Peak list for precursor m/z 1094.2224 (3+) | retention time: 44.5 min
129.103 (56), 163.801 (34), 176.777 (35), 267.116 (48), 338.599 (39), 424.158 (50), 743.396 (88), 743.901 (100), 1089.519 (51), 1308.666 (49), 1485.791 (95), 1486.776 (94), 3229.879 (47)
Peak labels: {"743.901": "y13++ isotope", "1485.791": "y13", "743.396": "y13++", "424.158": "b3", "1308.666": "y23++", "267.116": "a2"}
Proposed peptides:
  YMELKPDLTIMDITMPEMDGLQAVKEIR (low)

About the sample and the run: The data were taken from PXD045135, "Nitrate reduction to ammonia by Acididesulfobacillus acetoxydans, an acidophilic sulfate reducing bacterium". The sample was sourced from Acididesulfobacillus acetoxydans. Conditions of this sample: strain: DSM 29876; material: cells; medium: anoxic basal medium with glycerol and yeast extract; time: mid-exponential phase; treatment: nitrate as electron acceptor (20 mM nitrate). The protease here was trypsin. The instrument was Orbitrap Exploris 480, and the fragmentation method was HCD.